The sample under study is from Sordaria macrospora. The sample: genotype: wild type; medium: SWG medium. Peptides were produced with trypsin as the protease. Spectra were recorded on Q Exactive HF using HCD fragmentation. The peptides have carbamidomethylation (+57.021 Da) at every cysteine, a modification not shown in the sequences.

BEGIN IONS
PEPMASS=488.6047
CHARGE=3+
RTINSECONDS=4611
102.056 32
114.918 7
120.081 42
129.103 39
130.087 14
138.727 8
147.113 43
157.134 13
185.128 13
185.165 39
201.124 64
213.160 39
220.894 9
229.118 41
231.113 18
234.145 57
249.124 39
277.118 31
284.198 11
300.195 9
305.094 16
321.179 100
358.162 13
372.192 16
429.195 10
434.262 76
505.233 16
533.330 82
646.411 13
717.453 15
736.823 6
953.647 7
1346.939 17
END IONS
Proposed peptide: EFIDIEAIVLSSK
Certainty: near certain, 99%
Molecular formula: C67H110N14O22 | Monoisotopic mass: 1462.7919 Da | Error: +0.2 ppm | Share of listed intensity explained: 90% | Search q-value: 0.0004 | From protein: NmrA-like domain-containing protein (SMACR_07352, A0A8S8ZP32) | Residues: 130-142 | Observed mass: 1462.792 Da
Peaks accounted for: y1 = 147.11, y2 = 234.15, y3 = 321.18, y4 = 434.26, y5 = 533.33, y6 = 646.41, y7 = 717.45, b2 = 277.12, b4 = 505.23, y1-H2O = 129.10, y1-NH3 = 130.09, b3-H2O = 372.19, a1 = 102.06, a2 = 249.12, int. AI-CO = 157.13, int. AI = 185.13, int. IV-CO = 185.17, int. LS = 201.12, int. IV = 213.16, int. ID = 229.12, int. AIV = 284.20, int. VLS = 300.20, int. DIE = 358.16, imm. F = 120.08